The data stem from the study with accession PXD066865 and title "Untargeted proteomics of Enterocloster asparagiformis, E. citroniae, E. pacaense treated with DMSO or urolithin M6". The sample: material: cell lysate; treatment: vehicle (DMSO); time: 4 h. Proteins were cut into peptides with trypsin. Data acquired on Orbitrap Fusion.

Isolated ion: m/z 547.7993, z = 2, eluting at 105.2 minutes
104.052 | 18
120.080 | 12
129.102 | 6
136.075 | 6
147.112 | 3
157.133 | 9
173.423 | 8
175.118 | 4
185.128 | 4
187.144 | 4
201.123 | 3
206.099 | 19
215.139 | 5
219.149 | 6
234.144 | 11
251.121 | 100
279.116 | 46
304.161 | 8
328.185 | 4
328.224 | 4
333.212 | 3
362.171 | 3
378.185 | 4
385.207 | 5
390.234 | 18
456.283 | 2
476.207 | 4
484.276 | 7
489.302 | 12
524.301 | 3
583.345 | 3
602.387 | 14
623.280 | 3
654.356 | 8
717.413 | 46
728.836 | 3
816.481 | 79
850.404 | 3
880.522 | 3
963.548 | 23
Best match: MFVDLVGVSK [near certain, 99%]
Mods: none
Monoisotopic mass: 1093.5842 Da
Error: -0.1 ppm
Backbone bonds with an ion: 9 of 9
Annotation:
- imm(M), 104.052
- imm(F), 120.080
- y1-18, 129.102
- y1, 147.112
- y2, 234.144
- a2, 251.121
- b2, 279.116
- internal VDL, 328.185
- y3, 333.212
- internal FVD, 362.171
- b3, 378.185
- internal DLVG, 385.207
- y4, 390.234
- y5, 489.302
- y6, 602.387
- y7, 717.413
- y8, 816.481
- y9, 963.548